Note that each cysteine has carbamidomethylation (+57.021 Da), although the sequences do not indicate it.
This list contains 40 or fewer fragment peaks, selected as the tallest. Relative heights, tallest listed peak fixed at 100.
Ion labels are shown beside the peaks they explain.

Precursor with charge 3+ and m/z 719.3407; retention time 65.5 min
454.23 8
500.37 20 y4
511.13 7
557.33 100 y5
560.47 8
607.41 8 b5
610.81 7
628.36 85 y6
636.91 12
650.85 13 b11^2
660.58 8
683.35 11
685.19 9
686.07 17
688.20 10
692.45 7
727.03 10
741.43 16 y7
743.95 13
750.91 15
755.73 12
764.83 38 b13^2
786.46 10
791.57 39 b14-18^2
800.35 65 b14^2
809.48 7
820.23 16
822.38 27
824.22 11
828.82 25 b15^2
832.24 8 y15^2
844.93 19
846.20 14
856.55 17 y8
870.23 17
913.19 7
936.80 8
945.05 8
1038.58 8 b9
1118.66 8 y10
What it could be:
* EHINLGCDVDFDIAGPS[+27.9949]IR (confidence 0.85)
* none of these (confidence 0.15)
Modifications: formylation on S17; Elemental formula: C92H142N26O32S; Theoretical neutral mass: 2155.0004 Da; Error: -0.1 ppm; Matched intensity: 60%

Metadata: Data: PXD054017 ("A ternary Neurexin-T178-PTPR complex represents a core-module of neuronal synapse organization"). The study covers Mus musculus and Rattus norvegicus. Conditions of this sample: material: brain membrane fraction; treatment: affinity purification with anti-NRX3; method: Orbitrap Elite, CID top10. Digested with trypsin. MS2 resolution: low (0.5 m/z tolerance).